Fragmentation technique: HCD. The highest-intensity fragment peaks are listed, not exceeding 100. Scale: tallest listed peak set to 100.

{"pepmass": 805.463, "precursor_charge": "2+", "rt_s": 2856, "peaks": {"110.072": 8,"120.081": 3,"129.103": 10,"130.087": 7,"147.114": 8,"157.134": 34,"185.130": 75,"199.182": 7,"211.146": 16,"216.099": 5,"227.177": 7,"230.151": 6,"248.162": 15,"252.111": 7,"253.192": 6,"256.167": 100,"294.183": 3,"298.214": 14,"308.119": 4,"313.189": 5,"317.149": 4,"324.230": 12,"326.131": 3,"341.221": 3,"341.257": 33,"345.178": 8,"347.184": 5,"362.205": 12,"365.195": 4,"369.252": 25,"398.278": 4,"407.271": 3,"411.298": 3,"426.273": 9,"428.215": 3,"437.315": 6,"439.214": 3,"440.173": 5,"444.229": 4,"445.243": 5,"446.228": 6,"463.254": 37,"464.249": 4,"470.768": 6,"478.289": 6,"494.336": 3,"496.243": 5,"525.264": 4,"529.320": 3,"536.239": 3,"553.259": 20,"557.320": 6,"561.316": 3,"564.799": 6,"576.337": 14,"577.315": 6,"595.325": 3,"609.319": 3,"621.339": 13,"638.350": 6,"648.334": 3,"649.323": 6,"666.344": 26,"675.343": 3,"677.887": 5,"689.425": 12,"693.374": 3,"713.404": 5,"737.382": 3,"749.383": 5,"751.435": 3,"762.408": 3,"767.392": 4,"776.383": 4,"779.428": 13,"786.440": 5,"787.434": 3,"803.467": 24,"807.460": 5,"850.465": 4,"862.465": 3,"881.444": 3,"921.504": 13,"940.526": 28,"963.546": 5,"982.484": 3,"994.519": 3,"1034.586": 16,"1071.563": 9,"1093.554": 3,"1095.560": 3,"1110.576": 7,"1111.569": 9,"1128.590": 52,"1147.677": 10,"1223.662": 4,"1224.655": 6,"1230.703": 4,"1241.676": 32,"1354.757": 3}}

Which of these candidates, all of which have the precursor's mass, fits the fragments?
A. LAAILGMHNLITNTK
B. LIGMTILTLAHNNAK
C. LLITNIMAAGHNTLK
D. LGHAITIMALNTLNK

(A)

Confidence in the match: 99%
Ions assigned: 256.17 (b3), 185.13 (b2), 1128.59 (y10), 463.25 (y4), 157.13 (a2), 341.26 (a4), 1241.68 (y11), 940.53 (y8), 369.25 (b4), 803.47 (y7), 1034.59 (b10), 248.16 (y2), 298.21 (int AIL), 576.34 (y5), 621.34 (y11^2+), 921.50 (b9), 689.43 (y6), 362.21 (y3), 1147.68 (b11), 129.10 (y1-H2O), 1071.56 (y9), 1111.57 (y10-NH3), 110.07 (imm. H), 345.18 (y3-NH3), 147.11 (y1), 227.18 (int IL), 130.09 (y1-NH3), 252.11 (int HN), 199.18 (int IL-CO), 1110.58 (y10-H2O), 470.77 (y8^2+), 446.23 (y4-NH3), 1224.66 (y11-NH3), 230.15 (y2-H2O), 564.80 (y10^2+), 677.89 (y12^2+), 216.10 (int TN), 713.40 (y13^2+), 440.17 (int GMHN), 445.24 (y4-H2O), 786.44 (y7-NH3), 807.46 (b8), 365.20 (int HNL), 1223.66 (y11-H2O), 317.15 (int TNT), 1230.70 (b12-H2O), 1354.76 (y12), 341.22 (int NLI), 439.21 (int LGMH), 326.13 (int GMH)